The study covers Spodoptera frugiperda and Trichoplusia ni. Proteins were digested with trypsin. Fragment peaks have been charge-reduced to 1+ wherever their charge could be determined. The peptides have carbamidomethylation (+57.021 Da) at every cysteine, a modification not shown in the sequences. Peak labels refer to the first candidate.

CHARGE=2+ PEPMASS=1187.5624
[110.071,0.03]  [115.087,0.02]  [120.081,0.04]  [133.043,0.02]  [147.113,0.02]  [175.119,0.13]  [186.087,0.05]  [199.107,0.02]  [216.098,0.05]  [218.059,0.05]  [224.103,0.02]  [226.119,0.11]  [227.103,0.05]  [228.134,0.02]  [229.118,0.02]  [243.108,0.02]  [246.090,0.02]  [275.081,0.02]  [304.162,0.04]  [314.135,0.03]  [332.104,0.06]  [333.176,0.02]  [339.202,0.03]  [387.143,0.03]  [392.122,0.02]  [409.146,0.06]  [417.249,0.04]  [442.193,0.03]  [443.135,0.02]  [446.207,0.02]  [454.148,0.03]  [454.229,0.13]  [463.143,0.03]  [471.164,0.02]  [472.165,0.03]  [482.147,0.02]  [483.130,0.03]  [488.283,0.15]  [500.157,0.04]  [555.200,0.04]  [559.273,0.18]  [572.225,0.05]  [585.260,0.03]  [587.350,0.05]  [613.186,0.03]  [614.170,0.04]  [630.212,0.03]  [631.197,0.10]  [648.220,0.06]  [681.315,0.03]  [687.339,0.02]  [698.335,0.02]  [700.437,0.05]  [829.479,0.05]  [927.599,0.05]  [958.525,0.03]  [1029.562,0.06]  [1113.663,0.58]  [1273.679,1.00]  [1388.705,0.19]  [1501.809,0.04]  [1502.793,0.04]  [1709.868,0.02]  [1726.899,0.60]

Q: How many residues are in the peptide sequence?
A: The peptide has 21 residues.

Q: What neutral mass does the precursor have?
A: 2373.110 Da, calculated as (m/z − 1.00728) × 2.

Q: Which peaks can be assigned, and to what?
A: 175.119 = y1 +R; 304.162 = y2 +E; 417.249 = y3 +L; 488.283 = y4 +A; 587.350 = y5 +V; 700.437 = y6 +L; 829.479 = y7 +E; 958.525 = y8 +E; 1029.562 = y9 +A; 1273.679 = y11 +PF; 1388.705 = y12 +D; 1726.899 = y15 +PQL; 186.087 = b2 +GQ; 243.108 = b3 +G; 648.220 = b6 +CNM; 1709.868 = y15-NH3; 500.157 = b5-NH3; 630.212 = b6-H2O; 631.197 = b6-NH3; 218.059 = GC internal; 226.119 = PQ internal; 229.118 = LD internal; 246.090 = NM internal; 275.081 = CN internal; 332.104 = GCN internal; 339.202 = PQL internal; 454.229 = PQLD internal; 463.143 = GCNM internal; 687.339 = PFAEEL internal; 120.081 = Imm-F; 133.043 = Imm-C(cam)

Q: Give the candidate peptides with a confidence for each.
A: GQGCNMPQLDPFAEELVALER - 99%

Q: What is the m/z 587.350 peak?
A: The ion y5 gives the peak at m/z 587.350; it corresponds to the last 5 residues (VALER), charge 1+.

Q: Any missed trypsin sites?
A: Zero.

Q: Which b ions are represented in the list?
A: b2, b3 and b6.

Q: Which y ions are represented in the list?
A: y1, y2, y3, y4, y5, y6, y7, y8, y9, y11, y12 and y15.